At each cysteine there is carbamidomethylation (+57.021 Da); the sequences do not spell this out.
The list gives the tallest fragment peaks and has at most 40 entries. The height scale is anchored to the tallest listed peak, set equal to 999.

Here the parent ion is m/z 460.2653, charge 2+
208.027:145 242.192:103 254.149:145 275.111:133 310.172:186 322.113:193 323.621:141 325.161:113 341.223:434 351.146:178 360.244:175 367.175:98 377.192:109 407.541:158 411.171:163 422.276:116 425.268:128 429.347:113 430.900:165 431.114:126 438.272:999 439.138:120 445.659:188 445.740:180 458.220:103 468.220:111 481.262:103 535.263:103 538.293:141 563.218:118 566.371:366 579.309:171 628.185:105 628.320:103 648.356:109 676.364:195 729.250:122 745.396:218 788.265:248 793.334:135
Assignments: [(341.223, "y(3)"), (438.272, "y(4)"), (566.371, "y(5)"), (579.309, "b(5)"), (676.364, "b(6)")]
Proposed peptide: (-17.03)-QELKPPPK, strong
Molecular formula: C43H70N10O12; Monoisotopic mass: 918.5175 Da; Error: -1.5 ppm; Matched intensity: 31%; Bond coverage: 4 of 7; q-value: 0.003; Protein: Glutathionylspermidine synthase family (CCNA_02446, A0A0H3CAN6); Location: 337-344; Species: Caulobacter vibrioides; Order not fixed by the main ion series: Q1-L3, P7-K8

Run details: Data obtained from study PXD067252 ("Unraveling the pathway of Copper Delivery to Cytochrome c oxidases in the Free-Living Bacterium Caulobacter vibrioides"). Material from Caulobacter vibrioides NA1000 was analysed. Experimental condition: strain: NA1000; material: whole cells. Cleavage enzyme: trypsin. Data acquired on timsTOF Pro.